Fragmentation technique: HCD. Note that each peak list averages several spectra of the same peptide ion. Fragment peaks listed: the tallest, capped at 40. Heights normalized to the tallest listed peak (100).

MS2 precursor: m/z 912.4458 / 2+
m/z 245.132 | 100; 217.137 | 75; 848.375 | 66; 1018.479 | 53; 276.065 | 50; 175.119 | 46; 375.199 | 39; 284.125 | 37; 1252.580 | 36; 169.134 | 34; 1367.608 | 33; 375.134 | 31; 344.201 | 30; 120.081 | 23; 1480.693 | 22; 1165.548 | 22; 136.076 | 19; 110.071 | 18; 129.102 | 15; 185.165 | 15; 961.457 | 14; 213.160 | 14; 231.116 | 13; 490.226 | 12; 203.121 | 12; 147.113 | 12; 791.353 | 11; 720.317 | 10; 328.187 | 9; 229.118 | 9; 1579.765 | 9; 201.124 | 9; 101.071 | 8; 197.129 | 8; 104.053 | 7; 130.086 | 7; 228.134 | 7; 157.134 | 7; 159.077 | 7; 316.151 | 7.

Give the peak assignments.
imm. M = 104.053; imm. F = 120.081; y1 = 175.119; int VL-28 = 185.165; int LD-28 = 201.124; int MV-28 = 203.121; int VL = 213.160; a2 = 217.137; int GIG = 228.134; int LD = 229.118; int MV = 231.116; b2 = 245.132; int LDS = 316.151; int VLD = 328.187; b3 = 344.201; y3 = 375.199; y4 = 490.226; y6 = 720.317; y7 = 791.353; y8 = 848.375; y9 = 961.457; y10 = 1018.479; y11 = 1165.548; y12 = 1252.580; y13 = 1367.608; y14 = 1480.693; y15 = 1579.765

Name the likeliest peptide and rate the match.
IMVLDSFGIGATEDAER
Confidence in the match: confident

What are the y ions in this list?
y1, y3, y4, y6, y7, y8, y9, y10, y11, y12, y13, y14 and y15.

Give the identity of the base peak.
m/z 245.132 corresponds to b2, i.e. the first 2 residues (IM), charge 1+.

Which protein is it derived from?
Phosphopentomutase (deoB, P0A6K6), residues 6 to 22.